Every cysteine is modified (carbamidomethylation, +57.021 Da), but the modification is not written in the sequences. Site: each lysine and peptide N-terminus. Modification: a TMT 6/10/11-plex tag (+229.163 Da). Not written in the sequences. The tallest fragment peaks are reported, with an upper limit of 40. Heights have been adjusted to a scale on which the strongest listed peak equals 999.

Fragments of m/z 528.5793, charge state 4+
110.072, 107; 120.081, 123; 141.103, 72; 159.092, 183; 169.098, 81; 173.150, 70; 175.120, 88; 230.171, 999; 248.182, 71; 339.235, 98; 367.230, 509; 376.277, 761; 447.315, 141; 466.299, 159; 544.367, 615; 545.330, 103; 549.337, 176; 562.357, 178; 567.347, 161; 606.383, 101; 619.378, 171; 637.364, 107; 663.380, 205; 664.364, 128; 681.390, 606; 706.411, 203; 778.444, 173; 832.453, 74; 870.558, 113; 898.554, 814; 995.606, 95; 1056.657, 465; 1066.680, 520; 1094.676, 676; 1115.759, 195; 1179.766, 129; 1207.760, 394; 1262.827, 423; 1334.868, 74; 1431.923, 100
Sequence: HVTNPAFTKLPAK
Confidence: very high
Runners-up: none found
Elemental formula: C90[13C]12H166N21[15N]3O23
Share of listed intensity explained: 56%
Protein: SWI/SNF complex subunit SMARCC1 (SMARCC1, Q92922)
Residues: 95-107
Taxon: Homo sapiens
Residues the ladder does not order: T8-L10
Annotation:
110.072, 107 = imm H; 120.081, 123 = imm F; 141.103, 72 = internal PA-28; 159.092, 183 = ?; 169.098, 81 = internal PA; 173.150, 70 = ?; 175.120, 88 = ?; 230.171, 999 = tag ion; 248.182, 71 = ?; 339.235, 98 = a1; 367.230, 509 = b1; 376.277, 761 = y1; 447.315, 141 = y2; 466.299, 159 = b2; 544.367, 615 = y3; 545.330, 103 = ?; 549.337, 176 = y11^3; 562.357, 178 = ?; 567.347, 161 = b3; 606.383, 101 = internal FTK; 619.378, 171 = ?; 637.364, 107 = ?; 663.380, 205 = b4-18; 664.364, 128 = b4-17; 681.390, 606 = b4; 706.411, 203 = ?; 778.444, 173 = b5; 832.453, 74 = b6-17; 870.558, 113 = ?; 898.554, 814 = ?; 995.606, 95 = ?; 1056.657, 465 = ?; 1066.680, 520 = ?; 1094.676, 676 = ?; 1115.759, 195 = y6; 1179.766, 129 = ?; 1207.760, 394 = ?; 1262.827, 423 = y7; 1334.868, 74 = ?; 1431.923, 100 = ?

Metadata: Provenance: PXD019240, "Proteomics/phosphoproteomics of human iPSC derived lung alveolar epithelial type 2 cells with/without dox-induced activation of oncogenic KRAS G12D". The sample was sourced from Homo sapiens. Recorded for this sample: strain: iPSC line with NKX2-1 GFP and SFTPC tdTomato reporters; material: iPSC-derived alveolar epithelial type 2 cells; genotype: doxycycline-inducible KRAS G12D in AAVS1; extract: whole proteome; tmt mix: doxycycline vs vehicle. Digestion was done with trypsin. Source instrument: Q Exactive HF-X. Processing: isotope clusters collapsed and converted to charge 1; other peaks left as measured.